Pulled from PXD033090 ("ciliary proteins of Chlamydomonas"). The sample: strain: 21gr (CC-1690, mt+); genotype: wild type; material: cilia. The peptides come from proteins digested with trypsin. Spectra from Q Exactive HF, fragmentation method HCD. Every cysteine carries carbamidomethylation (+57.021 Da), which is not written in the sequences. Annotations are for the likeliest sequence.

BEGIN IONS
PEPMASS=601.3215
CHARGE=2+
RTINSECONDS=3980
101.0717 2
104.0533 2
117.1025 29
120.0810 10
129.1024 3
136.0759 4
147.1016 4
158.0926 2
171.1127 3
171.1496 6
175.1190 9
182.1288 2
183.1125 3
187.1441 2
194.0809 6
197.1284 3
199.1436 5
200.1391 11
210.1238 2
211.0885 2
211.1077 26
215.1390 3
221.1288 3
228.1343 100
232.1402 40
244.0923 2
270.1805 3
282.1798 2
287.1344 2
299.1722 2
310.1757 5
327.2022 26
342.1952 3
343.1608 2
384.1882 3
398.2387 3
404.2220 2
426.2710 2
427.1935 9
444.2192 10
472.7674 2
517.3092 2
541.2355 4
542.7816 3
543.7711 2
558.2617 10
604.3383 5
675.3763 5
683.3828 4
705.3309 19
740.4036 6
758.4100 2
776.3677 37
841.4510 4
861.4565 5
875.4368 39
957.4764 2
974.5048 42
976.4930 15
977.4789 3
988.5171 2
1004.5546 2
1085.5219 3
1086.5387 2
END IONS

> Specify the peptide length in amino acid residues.
11 amino acid residues.

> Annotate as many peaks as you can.
101.07  imm Q
120.08  imm F
158.09  y1-NH3
171.11  VA internal
171.15  VV-CO internal
175.12  y1
199.14  VV internal
200.14  a2
210.12  b2-H2O
211.11  b2-NH3
228.13  b2
232.14  y2
270.18  VVA internal
310.18  b3-NH3
327.20  b3
398.24  QVVA internal
426.27  b4
427.19  y4-NH3
444.22  y4
541.24  y5-NH3
542.78  y10-H2O++
558.26  y5
705.33  y6
740.40  b7-H2O
776.37  y7
875.44  y8
957.48  y9-NH3
974.50  y9

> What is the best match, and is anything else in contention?
1. VQVVAFNPDGR: high, 99%
Likely interfering peptide: VQDWASIAGTR, charge 2, m/z 602.31; its peaks: b3 343.16, y4 404.22, y5 517.31, y6 604.34, y7 675.38, y8 861.46